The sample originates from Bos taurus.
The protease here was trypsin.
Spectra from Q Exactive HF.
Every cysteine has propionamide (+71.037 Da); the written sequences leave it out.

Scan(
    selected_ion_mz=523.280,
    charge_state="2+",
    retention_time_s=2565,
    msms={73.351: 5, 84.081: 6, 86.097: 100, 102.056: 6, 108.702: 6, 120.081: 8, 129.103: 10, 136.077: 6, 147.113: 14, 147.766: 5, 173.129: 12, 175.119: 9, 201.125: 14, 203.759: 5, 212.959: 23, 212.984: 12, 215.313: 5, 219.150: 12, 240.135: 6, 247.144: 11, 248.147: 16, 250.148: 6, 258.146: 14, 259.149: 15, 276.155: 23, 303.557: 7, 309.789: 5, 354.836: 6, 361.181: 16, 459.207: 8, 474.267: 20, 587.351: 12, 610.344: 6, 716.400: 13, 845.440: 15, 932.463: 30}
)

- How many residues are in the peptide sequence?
  It has 9 residues.

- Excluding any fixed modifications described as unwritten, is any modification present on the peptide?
  No modifications to list.

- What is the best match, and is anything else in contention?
  ISEEILGER
Est. probability: 99%

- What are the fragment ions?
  {"175.119": "y1", "361.181": "y3", "474.267": "y4", "587.351": "y5", "716.400": "y6", "845.440": "y7", "932.463": "y8", "201.125": "b2", "459.207": "b4", "173.129": "a2", "86.097": "immonium L/I", "102.056": "immonium E"}

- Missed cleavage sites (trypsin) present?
  Count: 0.

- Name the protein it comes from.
  Tetratricopeptide repeat domain 19 (TTC19, A0AAA9SNM2), residues 266 to 274.